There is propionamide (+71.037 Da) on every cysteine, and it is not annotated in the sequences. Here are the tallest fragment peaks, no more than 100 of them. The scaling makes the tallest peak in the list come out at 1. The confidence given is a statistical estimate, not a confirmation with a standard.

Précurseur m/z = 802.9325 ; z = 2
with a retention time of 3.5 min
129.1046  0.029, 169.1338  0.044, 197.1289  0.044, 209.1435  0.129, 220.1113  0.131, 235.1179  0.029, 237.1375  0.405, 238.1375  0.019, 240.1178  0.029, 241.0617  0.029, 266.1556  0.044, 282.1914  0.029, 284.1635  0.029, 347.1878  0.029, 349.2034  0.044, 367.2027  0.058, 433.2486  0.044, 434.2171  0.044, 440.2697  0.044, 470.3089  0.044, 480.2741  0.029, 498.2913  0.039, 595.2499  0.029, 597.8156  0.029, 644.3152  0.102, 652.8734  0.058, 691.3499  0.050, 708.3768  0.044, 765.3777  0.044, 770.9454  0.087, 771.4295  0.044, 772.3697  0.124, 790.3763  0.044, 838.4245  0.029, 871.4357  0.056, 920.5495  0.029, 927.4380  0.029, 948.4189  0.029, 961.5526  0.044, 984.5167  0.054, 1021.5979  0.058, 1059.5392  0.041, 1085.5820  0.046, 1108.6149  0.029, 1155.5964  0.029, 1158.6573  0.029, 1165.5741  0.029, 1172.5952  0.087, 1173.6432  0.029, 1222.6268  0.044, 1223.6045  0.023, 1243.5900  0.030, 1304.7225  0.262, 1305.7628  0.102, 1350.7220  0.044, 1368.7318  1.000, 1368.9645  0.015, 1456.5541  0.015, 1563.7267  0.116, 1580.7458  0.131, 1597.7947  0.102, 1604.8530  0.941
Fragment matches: int PV-CO 169.1338; int PV 197.1289; a2 209.1435; int HP 235.1179; b2 237.1375; b4 433.2486; y4 440.2697; int PVSTL 498.2913; y6 644.3152; y7-CH4SO 708.3768; y7 772.3697; y8 871.4357; b9 961.5526; y9 984.5167; y10 1085.5820; y11-NH3 1155.5964; y11 1172.5952; y13-CH4SO 1304.7225; y13-H2O 1350.7220; y13 1368.7318; prec 1604.8530
Sequence: VHPVSTLVQGM(ox)HGVK
Match probability: 0.99
PTMs: oxidation on M11
Theoretical neutral mass: 1603.8504 Da
Error: +0.0 ppm
Matched intensity: 66%
Protein match: L-lactate dehydrogenase (ldha, A0A8C4EFY2)
Location: 278-292
Species: Dicentrarchus labrax
Observed mass: 1603.850 Da
Residues the ladder does not order: V1-H2, P3-V4, G10-M11, H12-K15

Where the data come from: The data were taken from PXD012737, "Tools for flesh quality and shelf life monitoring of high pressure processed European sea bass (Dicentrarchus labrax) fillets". The sample derives from Dicentrarchus labrax. The sample: run type: pooled QC. The protein sample was treated with trypsin for digestion. For these measurements the instrument was TripleTOF 5600.